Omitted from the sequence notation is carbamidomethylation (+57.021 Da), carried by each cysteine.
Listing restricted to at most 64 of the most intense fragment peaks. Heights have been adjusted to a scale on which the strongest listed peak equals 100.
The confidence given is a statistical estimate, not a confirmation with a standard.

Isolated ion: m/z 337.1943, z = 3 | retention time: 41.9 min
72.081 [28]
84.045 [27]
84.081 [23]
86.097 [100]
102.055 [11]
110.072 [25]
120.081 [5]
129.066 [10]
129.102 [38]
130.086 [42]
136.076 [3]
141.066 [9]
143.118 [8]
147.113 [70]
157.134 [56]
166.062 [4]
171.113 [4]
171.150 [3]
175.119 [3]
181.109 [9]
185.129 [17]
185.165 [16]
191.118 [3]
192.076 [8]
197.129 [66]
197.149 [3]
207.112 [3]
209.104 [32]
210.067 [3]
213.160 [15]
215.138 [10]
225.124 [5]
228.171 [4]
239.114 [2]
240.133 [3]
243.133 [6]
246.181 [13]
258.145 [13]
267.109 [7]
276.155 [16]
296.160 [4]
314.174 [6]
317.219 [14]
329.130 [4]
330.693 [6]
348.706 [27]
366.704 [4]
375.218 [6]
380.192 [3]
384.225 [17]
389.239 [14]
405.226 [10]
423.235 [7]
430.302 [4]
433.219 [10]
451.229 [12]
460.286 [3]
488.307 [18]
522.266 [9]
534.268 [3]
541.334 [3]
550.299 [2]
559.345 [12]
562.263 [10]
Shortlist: {"ELAHEIAVK": 0.99}
PTMs: none; Chemical formula: C45H76N12O14; Error: +0.7 ppm; Matched intensity: 72%; Organism: Caenorhabditis elegans; Precursor neutral mass: 1008.561 Da
Peak assignments:
m/z 72.08: imm. V
m/z 84.05: imm. E-18
m/z 84.08: imm. K-17
m/z 86.10: imm. L/I
m/z 102.06: a(1)
m/z 110.07: imm. H
m/z 129.10: y(1)-18
m/z 130.09: y(1)-17
m/z 143.12: int AV-28
m/z 147.11: y(1)
m/z 157.13: int LA-28
m/z 171.11: int AV
m/z 181.11: int AH-28
m/z 185.13: int LA
m/z 209.10: int AH
m/z 215.14: a(2)
m/z 225.12: b(2)-18
m/z 228.17: y(2)-18
m/z 239.11: int HE-28
m/z 243.13: b(2)
m/z 246.18: y(2)
m/z 267.11: int HE
m/z 296.16: b(3)-18
m/z 314.17: b(3)
m/z 317.22: y(3)
m/z 348.71: y(6)^2
m/z 375.22: y(7)-18^2
m/z 380.19: int HEI
m/z 384.23: y(7)^2
m/z 423.24: a(4)
m/z 430.30: y(4)
m/z 433.22: b(4)-18
m/z 451.23: b(4)
m/z 541.33: y(5)-18
m/z 559.35: y(5)
m/z 562.26: b(5)-18

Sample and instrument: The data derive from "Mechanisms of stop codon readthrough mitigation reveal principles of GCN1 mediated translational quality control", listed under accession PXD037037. The study covers Caenorhabditis elegans and Homo sapiens. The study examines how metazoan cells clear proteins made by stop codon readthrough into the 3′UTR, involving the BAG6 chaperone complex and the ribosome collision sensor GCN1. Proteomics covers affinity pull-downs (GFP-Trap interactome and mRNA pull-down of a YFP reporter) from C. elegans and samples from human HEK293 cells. Proteolysis was carried out with trypsin. The peptide ions were fragmented by HCD; the mass spectrometer was Q Exactive HF.